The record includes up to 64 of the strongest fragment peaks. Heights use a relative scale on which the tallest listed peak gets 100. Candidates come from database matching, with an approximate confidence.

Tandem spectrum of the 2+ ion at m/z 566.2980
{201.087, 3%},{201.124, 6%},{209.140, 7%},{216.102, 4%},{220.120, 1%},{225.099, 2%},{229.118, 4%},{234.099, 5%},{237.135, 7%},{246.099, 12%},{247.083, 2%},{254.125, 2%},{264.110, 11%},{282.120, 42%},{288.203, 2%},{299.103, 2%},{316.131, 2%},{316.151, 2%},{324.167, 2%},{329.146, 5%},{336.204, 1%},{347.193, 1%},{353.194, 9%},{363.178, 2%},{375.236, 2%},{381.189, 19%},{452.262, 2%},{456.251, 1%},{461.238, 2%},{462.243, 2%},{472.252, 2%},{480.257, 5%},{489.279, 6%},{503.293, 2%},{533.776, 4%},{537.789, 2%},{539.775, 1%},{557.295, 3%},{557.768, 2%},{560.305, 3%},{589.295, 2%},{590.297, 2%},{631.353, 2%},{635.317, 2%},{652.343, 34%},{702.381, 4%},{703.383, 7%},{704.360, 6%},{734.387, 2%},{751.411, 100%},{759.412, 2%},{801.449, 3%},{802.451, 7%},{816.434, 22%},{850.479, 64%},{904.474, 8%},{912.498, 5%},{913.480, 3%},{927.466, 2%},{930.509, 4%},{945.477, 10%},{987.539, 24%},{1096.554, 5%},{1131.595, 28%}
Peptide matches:
1) GSHVVYNSIR	confident
Modifications: none
Calculated mass: 1130.5833 Da
Error: -1.6 ppm
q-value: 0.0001
Species: Saccharomyces cerevisiae
Neutral mass: 1130.581 Da
Order taken from the database: I9-R10
Assignments:
- SI internal, 201.12
- HV-CO internal, 209.14
- SH internal, 225.10
- HV internal, 237.14
- a3, 254.13
- b3-H2O, 264.11
- b3, 282.12
- y2, 288.20
- SHV internal, 324.17
- HVV internal, 336.20
- a4, 353.19
- b4-H2O, 363.18
- y3, 375.24
- b4, 381.19
- a5, 452.26
- b5-H2O, 462.24
- y4-NH3, 472.25
- b5, 480.26
- y4, 489.28
- y9²⁺, 537.79
- p-H2O²⁺, 557.30
- y5-NH3, 635.32
- y5, 652.34
- y6-NH3, 734.39
- y6, 751.41
- y7, 850.48
- y8, 987.54
- p, 1131.60

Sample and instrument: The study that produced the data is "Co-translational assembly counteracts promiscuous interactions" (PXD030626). Taxon: Saccharomyces cerevisiae. Strep-Tactin affinity pull-down eluates reduced (TCEP), alkylated (IAA), S-trap tryptic digestion, OASIS desalting; nano-LC C18 (50 cm) 90 min gradient, data-dependent HCD on Orbitrap Fusion Lumos. The peptides result from digestion with trypsin. The mass spectrometer used for acquisition was Orbitrap Fusion Lumos. Fragment peaks have been charge-reduced to 1+ wherever their charge could be determined.